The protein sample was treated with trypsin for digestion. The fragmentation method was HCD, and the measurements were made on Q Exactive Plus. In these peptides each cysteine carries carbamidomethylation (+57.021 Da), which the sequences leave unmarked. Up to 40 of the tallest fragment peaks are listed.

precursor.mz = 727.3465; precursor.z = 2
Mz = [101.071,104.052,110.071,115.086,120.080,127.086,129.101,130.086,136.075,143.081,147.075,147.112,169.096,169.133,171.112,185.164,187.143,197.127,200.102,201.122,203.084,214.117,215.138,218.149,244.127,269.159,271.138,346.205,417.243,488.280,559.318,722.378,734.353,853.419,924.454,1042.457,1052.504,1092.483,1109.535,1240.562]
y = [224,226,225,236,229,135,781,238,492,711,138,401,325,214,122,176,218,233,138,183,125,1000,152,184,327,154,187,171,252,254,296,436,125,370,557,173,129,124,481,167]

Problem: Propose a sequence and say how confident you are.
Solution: AAAMGQAMYAAAQAK
Conf.: 0.99

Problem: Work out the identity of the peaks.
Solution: 101.071 Imm-Q; 104.052 Imm-M; 115.086 a2+; 129.101 y1-H2O+; 130.086 y1-NH3+; 136.075 Imm-Y; 143.081 b2+; 147.112 y1+; 200.102 int(QA); 201.122 y2-NH3+; 203.084 int(AM); 214.117 b3+; 218.149 y2+; 271.138 int(AAQ); 346.205 y3+; 417.243 y4+; 488.280 y5+; 559.318 y6+; 722.378 y7+; 853.419 y8+; 924.454 y9+; 1052.504 y10+; 1109.535 y11+; 1240.562 y12+

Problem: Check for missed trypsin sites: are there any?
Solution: Missed sites: 0.

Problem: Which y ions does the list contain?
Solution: y1, y2, y3, y4, y5, y6, y7, y8, y9, y10, y11 and y12.

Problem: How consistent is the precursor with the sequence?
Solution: The mass error is -4.7 ppm, as the calculated m/z is 727.3500.

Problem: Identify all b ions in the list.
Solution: b2 and b3.